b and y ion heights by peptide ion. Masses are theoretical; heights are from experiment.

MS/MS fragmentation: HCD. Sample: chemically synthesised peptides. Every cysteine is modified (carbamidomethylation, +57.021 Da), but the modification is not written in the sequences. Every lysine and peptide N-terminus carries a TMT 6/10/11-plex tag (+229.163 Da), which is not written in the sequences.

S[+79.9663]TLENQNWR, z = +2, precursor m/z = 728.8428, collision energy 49
```text
175.119[100] [y1]
361.198[31] [y2]
397.169[11] [b1]
475.241[12] [y3]
498.216[5] [b2]
603.300[7] [y4]
611.300[3] [b3]
717.343[18] [y5]
740.343[3] [b4]
846.385[6] [y6]
959.469[4] [y7]
1060.517[1] [y8]
```

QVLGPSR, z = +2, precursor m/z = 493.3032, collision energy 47
```text
175.119[70] [y1]
358.229[100] [b1]
359.204[6] [y3]
416.225[23] [y4]
457.297[79] [b2]
529.309[14] [y5]
570.381[34] [b3]
627.403[46] [b4]
628.378[27] [y6]
```

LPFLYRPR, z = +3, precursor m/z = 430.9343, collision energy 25
```text
136.589[1] [y2^2]
175.119[18] [y1]
214.640[2] [y3^2]
272.172[22] [y2]
296.172[7] [y4^2]
343.254[75] [b1]
352.714[5] [y5^2]
428.273[4] [y3]
440.307[6] [b2]
474.774[66] [y7^2]
510.316[17] [b6^2]
558.842[18] [b7^2]
587.375[100] [b3]
591.336[16] [y4]
700.460[26] [b4]
704.420[6] [y5]
851.489[3] [y6]
863.523[3] [b5]
948.541[5] [y7]
```

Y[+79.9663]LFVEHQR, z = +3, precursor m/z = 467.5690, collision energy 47
```text
175.119[27] [y1]
220.622[6] [y3^2]
303.178[17] [y2]
440.236[18] [y3]
473.200[100] [b1]
569.279[13] [y4]
586.284[38] [b2]
668.347[4] [y5]
733.352[12] [b3]
```

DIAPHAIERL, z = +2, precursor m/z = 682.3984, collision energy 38
```text
288.203[21] [y2]
345.197[66] [b1]
369.716[3] [y6^2]
382.219[69] [b5^2]
417.246[7] [y3]
417.737[57] [b6^2]
418.243[20] [y7^2]
458.281[33] [b2]
474.279[9] [b7^2]
529.318[53] [b3]
530.330[12] [y4]
538.801[13] [b8^2]
601.367[7] [y5]
616.851[15] [b9^2]
626.371[100] [b4]
738.426[3] [y6]
763.430[11] [b5]
834.467[7] [b6]
835.478[28] [y7]
906.516[20] [y8]
947.551[3] [b7]
1019.600[21] [y9]
1076.594[5] [b8]
```

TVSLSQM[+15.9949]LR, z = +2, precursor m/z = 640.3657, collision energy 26
```text
175.119[100] [y1]
331.218[100] [b1]
430.286[67] [b2]
517.318[33] [b3]
630.402[67] [b4]
717.434[33] [b5]
845.493[67] [b6]
850.445[67] [y7]
949.514[67] [y8]
992.528[33] [b7]
1105.612[33] [b8]
```